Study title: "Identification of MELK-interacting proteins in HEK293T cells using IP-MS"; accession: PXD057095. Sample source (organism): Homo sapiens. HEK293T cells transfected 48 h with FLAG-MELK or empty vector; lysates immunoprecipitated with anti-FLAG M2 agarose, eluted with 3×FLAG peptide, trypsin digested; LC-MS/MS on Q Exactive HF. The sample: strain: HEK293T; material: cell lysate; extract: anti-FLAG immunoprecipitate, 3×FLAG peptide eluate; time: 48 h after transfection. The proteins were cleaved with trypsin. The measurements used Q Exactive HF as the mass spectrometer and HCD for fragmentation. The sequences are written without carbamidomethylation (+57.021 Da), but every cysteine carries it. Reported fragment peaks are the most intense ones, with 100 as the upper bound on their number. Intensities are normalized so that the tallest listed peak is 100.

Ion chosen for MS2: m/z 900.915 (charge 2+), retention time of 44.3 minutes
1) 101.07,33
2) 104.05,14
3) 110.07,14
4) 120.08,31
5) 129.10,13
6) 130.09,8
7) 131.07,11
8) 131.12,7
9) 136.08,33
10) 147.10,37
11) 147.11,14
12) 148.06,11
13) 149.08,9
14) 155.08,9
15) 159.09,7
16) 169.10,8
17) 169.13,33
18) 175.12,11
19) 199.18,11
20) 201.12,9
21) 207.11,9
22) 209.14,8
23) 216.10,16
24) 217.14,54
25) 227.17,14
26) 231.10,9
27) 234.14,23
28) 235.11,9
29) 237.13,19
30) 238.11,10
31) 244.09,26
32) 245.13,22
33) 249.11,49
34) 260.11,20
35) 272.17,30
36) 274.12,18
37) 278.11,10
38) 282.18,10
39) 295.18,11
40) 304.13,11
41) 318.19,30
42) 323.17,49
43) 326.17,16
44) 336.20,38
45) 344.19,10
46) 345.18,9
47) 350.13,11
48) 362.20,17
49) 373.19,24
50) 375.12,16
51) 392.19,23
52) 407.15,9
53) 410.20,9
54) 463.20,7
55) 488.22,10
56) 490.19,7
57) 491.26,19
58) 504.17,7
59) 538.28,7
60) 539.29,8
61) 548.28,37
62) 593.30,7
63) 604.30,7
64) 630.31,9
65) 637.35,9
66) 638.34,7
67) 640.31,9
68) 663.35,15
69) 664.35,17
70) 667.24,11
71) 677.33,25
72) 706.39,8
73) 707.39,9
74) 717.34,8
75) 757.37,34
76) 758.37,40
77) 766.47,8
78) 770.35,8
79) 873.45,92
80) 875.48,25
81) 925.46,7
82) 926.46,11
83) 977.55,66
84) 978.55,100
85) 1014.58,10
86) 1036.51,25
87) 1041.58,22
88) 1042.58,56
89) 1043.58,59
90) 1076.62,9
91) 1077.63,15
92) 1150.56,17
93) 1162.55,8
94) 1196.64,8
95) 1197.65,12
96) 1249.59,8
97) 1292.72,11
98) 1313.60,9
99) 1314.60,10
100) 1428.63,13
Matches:
* IMQDYNYPVEWQSK: near certain
Modifications: none
Chemical formula: C82H117N19O25S
Calculated mass: 1799.8189 Da
Backbone bonds with an ion: 11 of 13
Precursor neutral mass: 1799.815 Da
Order not fixed by the main ion series: I1-M2, P8-V9
Peak labels: 101.07 is Imm-Q | 104.05 is Imm-M | 129.10 is y1-H2O | 130.09 is y1-NH3 | 136.08 is Imm-Y | 147.11 is y1 | 159.09 is Imm-W | 217.14 is a2 | 234.14 is y2 | 245.13 is b2 | 326.17 is internal-PVE | 344.19 is y3-H2O | 345.18 is y3-NH3 | 362.20 is y3 | 373.19 is b3 | 407.15 is internal-QDY | 488.22 is b4 | 548.28 is y4 | 677.33 is y5 | 770.35 is y12-NH3²⁺ | 873.45 is y7 | 1036.51 is y8 | 1150.56 is y9 | 1313.60 is y10 | 1314.60 is y10 iso1 | 1428.63 is y11